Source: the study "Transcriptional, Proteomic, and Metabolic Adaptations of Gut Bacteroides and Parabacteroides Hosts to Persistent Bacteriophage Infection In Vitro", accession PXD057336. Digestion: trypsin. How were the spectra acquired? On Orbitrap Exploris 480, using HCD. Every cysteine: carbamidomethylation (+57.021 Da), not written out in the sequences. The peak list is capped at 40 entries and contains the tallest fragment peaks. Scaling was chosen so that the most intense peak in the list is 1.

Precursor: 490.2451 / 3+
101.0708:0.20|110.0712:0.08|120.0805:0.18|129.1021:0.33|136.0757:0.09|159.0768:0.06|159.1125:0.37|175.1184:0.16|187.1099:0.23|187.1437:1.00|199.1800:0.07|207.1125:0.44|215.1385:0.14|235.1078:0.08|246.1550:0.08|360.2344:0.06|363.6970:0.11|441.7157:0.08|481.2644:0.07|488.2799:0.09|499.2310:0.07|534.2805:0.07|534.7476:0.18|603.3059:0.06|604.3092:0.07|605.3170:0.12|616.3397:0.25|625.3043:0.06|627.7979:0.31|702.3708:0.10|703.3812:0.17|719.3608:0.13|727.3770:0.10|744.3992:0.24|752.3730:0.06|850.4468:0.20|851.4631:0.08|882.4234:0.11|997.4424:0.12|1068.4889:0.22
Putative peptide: TISVADYNAACRK
Probability: 99%
Other candidates: none
Chemical formula: C61H101N19O21S; Bonds covered: 7 of 12; Protein: Isoleucine--tRNA ligase (ileS, A0A6N2TT18); Protein positions: 112-124; Species: Bacteroides intestinalis; Residues the ladder does not order: T1-I2, S3-V4, A10-K13
Labelled peaks:
| m/z | ion |
|---|---|
| 129.1021 | y1-H2O |
| 136.0757 | imm Y |
| 187.1437 | a2 |
| 215.1385 | b2 |
| 441.7157 | y7^2+ |
| 499.2310 | y8^2+ |
| 534.2805 | y4 |
| 534.7476 | y9^2+ |
| 605.3170 | y5 |
| 627.7979 | y11^2+ |
| 719.3608 | y6 |
| 882.4234 | y7 |
| 997.4424 | y8 |
| 1068.4889 | y9 |